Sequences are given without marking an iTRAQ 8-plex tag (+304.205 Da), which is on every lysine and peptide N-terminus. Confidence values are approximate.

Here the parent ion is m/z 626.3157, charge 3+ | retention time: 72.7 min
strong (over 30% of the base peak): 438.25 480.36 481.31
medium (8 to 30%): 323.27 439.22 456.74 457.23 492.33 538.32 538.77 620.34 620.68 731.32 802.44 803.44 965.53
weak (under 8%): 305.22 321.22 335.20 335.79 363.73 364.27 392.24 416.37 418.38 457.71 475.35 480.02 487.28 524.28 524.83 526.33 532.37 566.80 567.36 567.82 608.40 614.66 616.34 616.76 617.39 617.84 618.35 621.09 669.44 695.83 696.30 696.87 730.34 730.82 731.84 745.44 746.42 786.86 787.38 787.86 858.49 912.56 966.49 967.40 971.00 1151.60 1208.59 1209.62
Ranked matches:
  IGGHGGEYGEEALQR (confidence 0.99)
Chemical formula: C73[13C]7H125N24[15N]O27
Theoretical neutral mass: 1875.9382 Da
Error: -6.9 ppm
Bond coverage: 11 of 14
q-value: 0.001
Neutral mass: 1875.925 Da
Stretches of unproven order: G6-E7, L13-R15
Assignments: y3 at 416.37, b1 at 418.38, b7 2+ at 456.74, b2 at 475.35, y4 at 487.28, b3 at 532.37, b8 2+ at 538.32, b9 2+ at 566.80, y5 at 616.34, p-H2O 3+ at 620.68, b4 at 669.44, b11 2+ at 695.83, y14 2+ at 730.34, b12 2+ at 731.32, y6 at 745.44, y6 13C at 746.42, y7 at 802.44, y7 13C at 803.44, b7 at 912.56, y8 at 965.53, y8 13C at 966.49, y10 at 1151.60, y11 at 1208.59, y11 13C at 1209.62

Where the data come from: The biological source of the sample is Rattus norvegicus. The sample: strain: Sprague Dawley; material: primary neonatal cardiomyocytes; treatment: anti-Flag immunoprecipitation; medium: DMEM/F12 with 10% fetal bovine serum; mixed conditions: 3 Flag-MEF2A transfected and 3 non-transfected control IPs. Protein digestion was performed with trypsin. Fragmentation by CID; spectra measured on Orbitrap Fusion. Fragment masses are of low resolution, good to about 0.5 m/z.